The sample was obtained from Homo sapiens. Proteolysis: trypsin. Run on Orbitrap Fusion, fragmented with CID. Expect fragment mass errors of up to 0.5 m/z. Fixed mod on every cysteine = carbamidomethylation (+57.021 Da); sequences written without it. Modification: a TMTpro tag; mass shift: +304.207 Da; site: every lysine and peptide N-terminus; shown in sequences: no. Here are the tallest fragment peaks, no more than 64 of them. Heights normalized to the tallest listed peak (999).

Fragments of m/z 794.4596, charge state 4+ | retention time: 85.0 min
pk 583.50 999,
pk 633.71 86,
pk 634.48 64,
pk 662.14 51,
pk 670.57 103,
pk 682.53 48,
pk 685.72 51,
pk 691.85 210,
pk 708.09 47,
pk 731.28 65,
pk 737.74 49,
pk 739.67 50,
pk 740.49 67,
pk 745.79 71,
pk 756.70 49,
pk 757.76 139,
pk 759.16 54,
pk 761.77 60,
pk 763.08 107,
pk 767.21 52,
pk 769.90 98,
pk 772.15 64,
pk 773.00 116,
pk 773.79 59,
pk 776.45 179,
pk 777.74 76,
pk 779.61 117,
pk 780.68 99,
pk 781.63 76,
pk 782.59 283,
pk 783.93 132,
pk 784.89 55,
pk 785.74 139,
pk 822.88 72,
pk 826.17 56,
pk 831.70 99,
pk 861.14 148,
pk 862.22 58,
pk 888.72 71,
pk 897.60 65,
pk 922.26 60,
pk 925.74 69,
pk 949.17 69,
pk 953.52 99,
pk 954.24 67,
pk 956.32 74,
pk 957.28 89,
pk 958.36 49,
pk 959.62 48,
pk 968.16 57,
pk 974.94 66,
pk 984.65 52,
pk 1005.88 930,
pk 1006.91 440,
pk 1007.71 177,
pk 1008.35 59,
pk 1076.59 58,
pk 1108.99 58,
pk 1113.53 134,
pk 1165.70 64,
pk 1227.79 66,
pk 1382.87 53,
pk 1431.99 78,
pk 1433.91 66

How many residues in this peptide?
A total of 18 residues.

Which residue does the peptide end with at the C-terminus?
The residue is lysine (K).

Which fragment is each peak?
b5^2+	583.50
y7^2+	691.85
y8^2+	757.76
b10^2+	831.70
y12^2+	957.28
y3	984.65
y13^2+	1005.88
y4	1113.53
b5	1165.70
y7	1382.87

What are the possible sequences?
KQNADPQAVTMPATETKK
Probability correct: 0.98

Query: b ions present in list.
b5 and b10.